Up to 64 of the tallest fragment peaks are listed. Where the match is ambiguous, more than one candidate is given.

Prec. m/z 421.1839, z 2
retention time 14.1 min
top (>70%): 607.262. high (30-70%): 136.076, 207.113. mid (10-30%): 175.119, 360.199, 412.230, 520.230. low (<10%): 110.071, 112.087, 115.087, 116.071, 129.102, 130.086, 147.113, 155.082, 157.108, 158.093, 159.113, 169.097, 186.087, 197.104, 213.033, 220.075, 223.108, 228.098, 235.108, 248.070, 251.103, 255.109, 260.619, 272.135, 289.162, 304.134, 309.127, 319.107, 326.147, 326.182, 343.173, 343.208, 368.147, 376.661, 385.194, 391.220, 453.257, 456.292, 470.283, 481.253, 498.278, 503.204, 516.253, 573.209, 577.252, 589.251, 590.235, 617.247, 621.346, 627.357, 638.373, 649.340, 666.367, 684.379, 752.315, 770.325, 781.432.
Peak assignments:
  175.119 y1 +R
  289.162 y2 +N
  360.199 y3 +A
  520.230 y4 +C[Carbamidomethyl]
  260.619 y4^2
  607.262 y5 +S
  304.134 y5^2
  770.325 y6 +Y
  235.108 b2 +AY
  157.108 y1-H2O
  158.093 y1-NH3
  272.135 y2-NH3
  343.173 y3-NH3
  503.204 y4-NH3
  589.251 y5-H2O
  590.235 y5-NH3
  752.315 y6-H2O
  376.661 y6-H2O^2
  207.113 a2
  186.087 internal AN
  220.075 internal SC[Carbamidomethyl]-CO
  223.108 internal YS-CO
  248.070 internal SC[Carbamidomethyl]
  251.103 internal YS
  319.107 internal SC[Carbamidomethyl]A
  112.087 immonium R-NH3
  136.076 immonium Y
Suggested sequence: AYSC[Carbamidomethyl]ANR (firm)
Mods: carbamidomethylation on C4
Elemental formula: C33H52N12O12S
Monoisotopic mass: 840.3548 Da
Mass error: -1.9 ppm
Matched intensity: 75%
Protein: Collagen alpha-1(XV) chain (COL15A1, P39059)
Organism: Homo sapiens
Residues whose order the peaks leave open: none

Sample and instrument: Taxon: Homo sapiens. The peptides come from proteins digested with trypsin. For these spectra the fragmentation method was HCD.